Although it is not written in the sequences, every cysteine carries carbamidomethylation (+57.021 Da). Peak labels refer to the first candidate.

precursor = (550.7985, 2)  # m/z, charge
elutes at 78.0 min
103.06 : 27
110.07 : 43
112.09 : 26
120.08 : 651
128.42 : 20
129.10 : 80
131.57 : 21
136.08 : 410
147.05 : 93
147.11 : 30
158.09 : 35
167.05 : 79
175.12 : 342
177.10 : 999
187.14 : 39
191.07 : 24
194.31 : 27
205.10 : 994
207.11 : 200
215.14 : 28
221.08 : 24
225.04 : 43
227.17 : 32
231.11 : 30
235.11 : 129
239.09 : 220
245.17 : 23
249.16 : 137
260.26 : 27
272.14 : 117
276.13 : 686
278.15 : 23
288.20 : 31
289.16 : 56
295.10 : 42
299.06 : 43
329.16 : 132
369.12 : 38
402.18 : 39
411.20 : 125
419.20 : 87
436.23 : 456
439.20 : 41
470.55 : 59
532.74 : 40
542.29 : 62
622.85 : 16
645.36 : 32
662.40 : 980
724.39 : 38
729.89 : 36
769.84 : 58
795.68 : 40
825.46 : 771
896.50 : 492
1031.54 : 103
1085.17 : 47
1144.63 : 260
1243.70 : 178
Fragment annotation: 175.12 [y1 +R]; 289.16 [y2 +N]; 436.23 [y3 +F]; 662.40 [y5 +II]; 825.46 [y6 +Y]; 896.50 [y7 +A]; 205.10 [b2 +GF]; 276.13 [b3 +A]; 439.20 [b4 +Y]; 158.09 [y1-NH3]; 272.14 [y2-NH3]; 419.20 [y3-NH3]; 177.10 [a2]; 411.20 [a4]; 207.11 [internal-AY-CO]; 227.17 [internal-II]; 235.11 [internal-AY]; 112.09 [imm(R-NH3)]; 120.08 [imm(F)]; 136.08 [imm(Y)]
Peptide: GFAYIIFNR
Estimated probability: 99%
Formula: C54H77N13O12 | Calculated monoisotopic mass: 1099.5815 Da | Precursor mass error: +0.9 ppm | Intensity explained: 77% | Bonds covered: 6 of 8 | Source protein: AT22944p (tous, Q8IHA3) | Position in protein: 297-305 | Protein's organism: Drosophila melanogaster | Precursor neutral mass: 1099.582 Da | Order taken from the database: G1-F2

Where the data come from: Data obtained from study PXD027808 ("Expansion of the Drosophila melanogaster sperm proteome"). Sample: Drosophila melanogaster. Conditions of this sample: strain: w1118; material: sperm from seminal vesicles; time: 7 days old; medium: cornmeal medium. Digestion of the proteins employed trypsin. The peptides were measured on Q Exactive.